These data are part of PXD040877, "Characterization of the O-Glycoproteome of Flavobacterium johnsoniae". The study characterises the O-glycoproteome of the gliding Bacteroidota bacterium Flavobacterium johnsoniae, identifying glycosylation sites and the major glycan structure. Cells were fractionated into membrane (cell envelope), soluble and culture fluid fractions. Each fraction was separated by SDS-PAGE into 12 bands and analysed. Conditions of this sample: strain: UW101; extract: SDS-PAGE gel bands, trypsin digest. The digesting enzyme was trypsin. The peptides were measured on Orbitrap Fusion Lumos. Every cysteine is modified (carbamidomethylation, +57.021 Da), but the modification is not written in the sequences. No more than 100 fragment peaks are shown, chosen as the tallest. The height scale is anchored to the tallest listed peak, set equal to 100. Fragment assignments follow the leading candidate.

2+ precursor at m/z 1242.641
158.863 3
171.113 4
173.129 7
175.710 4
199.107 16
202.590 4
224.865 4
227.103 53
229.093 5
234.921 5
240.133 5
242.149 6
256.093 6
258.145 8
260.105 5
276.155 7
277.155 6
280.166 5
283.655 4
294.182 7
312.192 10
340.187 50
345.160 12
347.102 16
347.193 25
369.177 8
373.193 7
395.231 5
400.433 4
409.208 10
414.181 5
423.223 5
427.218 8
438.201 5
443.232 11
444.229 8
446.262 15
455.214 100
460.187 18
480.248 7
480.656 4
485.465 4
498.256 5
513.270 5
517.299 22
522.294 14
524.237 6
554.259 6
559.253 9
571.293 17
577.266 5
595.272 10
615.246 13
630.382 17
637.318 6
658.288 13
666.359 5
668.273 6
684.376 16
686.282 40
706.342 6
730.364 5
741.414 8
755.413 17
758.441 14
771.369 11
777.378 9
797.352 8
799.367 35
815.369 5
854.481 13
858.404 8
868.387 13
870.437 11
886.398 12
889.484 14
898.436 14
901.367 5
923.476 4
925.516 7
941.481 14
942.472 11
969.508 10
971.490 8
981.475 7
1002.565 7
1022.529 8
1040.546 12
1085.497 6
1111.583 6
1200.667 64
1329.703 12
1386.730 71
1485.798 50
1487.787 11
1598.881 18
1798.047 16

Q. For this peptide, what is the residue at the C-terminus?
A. Lysine (K)

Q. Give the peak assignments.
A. [(173.129, "a2"), (242.149, "int. AVA"), (258.145, "y2-H2O"), (276.155, "y2"), (280.166, "b3-H2O"), (294.182, "int. PTL-H2O"), (312.192, "int. PTL"), (340.187, "int. LPE"), (345.160, "int. CAI"), (347.102, "int. DCA"), (347.193, "y3"), (373.193, "int. LMQ"), (409.208, "b4-H2O"), (427.218, "b4"), (443.232, "int. PTLM"), (444.229, "int. CAIV"), (446.262, "y4"), (455.214, "int. PELD"), (460.187, "int. LDCA"), (517.299, "y5"), (522.294, "b5-H2O"), (571.293, "int. PTLMQ"), (615.246, "int. PELDC"), (630.382, "y6"), (637.318, "b6-H2O"), (684.376, "int. PTLMQL"), (686.282, "int. PELDCA"), (741.414, "y7-NH3"), (758.441, "y7"), (797.352, "b7-H2O"), (858.404, "a8"), (868.387, "b8-H2O"), (886.398, "b8"), (889.484, "y8"), (981.475, "b9-H2O"), (1002.565, "y9"), (1200.667, "y11"), (1329.703, "y12"), (1386.730, "y13"), (1485.798, "y14"), (1598.881, "y15")]

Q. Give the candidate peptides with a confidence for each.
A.
1. SLPELDCAIVGEPTLMQLAVAEK (99%)

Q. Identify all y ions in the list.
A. y2, y3, y4, y5, y6, y7, y8, y9, y11, y12, y13, y14 and y15.

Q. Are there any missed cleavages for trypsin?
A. None were missed.

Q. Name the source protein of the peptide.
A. Peptidase family M20 (Fjoh_3428, A5FEC0), residues 150 to 172.